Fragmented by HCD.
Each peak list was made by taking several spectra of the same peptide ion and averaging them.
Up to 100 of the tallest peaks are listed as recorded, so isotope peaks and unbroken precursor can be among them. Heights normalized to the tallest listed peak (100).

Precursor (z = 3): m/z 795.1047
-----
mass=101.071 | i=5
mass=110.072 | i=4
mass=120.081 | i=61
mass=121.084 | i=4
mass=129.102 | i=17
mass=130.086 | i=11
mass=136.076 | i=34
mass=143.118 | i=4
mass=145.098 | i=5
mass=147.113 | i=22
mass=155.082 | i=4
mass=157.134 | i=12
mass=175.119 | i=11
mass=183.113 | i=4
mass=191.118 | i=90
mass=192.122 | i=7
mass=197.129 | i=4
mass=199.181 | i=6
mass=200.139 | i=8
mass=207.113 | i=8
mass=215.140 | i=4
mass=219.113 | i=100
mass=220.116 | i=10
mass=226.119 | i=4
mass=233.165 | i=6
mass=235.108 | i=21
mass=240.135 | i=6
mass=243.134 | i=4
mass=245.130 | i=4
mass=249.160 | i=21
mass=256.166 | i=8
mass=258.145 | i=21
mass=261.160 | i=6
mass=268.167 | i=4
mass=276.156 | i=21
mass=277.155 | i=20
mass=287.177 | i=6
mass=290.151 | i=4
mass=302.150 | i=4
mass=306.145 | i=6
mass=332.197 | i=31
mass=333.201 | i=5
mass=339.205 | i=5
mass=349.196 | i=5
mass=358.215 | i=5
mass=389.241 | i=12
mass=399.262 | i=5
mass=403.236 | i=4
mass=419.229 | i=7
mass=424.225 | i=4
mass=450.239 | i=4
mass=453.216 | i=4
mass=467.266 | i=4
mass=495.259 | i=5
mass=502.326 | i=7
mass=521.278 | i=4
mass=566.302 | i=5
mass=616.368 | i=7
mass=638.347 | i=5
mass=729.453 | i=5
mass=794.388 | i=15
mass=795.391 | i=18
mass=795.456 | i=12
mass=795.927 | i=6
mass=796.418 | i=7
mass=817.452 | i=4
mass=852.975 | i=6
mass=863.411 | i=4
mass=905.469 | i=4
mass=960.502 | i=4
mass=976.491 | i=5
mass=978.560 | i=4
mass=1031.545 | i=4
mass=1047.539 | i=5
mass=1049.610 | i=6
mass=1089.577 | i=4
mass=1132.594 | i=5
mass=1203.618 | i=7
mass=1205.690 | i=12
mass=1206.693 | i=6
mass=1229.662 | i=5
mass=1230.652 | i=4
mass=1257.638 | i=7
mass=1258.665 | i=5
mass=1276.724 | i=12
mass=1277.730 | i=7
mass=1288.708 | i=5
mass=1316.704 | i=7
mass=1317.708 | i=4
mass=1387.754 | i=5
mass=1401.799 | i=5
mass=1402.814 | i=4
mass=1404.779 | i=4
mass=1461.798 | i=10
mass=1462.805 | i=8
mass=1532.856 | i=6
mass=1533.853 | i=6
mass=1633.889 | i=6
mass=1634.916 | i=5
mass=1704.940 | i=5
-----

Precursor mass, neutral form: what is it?
It is 2382.292 Da, since (m/z − 1.00728) × 3 gives that value.

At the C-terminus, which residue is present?
Lysine, symbol K.

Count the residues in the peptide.
It contains 23 residues.

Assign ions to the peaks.
101.071: Q immonium
120.081: F immonium
121.084: F immonium M+1
129.102: y1-H2O
130.086: y1-NH3
136.076: Y immonium
147.113: y1
191.118: a2
192.122: a2 M+1
207.113: internal-YA-CO
219.113: b2
220.116: b2 M+1
233.165: internal-FL-CO
235.108: internal-YA
249.160: internal-LY-CO
256.166: internal-ALA
261.160: internal-FL
277.155: internal-LY
332.197: b3
333.201: b3 M+1
419.229: internal-YALA
424.225: internal-FLY
467.266: a4
495.259: b4
566.302: b5
638.347: y5
817.452: y16^2
852.975: y17^2
978.560: y8
1049.610: y9
1089.577: b11-H2O
1205.690: y11
1206.693: y11 M+1
1276.724: y12
1277.730: y12 M+1
1316.704: b14-H2O
1317.708: b14-H2O M+1
1387.754: b15-H2O
1404.779: y13
1461.798: y14
1462.805: y14 M+1
1532.856: y15
1533.853: y15 M+1
1633.889: y16
1634.916: y16 M+1
1704.940: y17

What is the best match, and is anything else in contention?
{"AFLYALATAGQAGVANLLNLIEK with a sodium ion in place of a proton (+21.982 Da) (unlocalised)": 0.99}

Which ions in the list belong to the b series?
b2, b3, b4 and b5.

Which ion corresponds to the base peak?
At m/z 219.113: b2, corresponding to the first 2 residues (AF), charge 1+.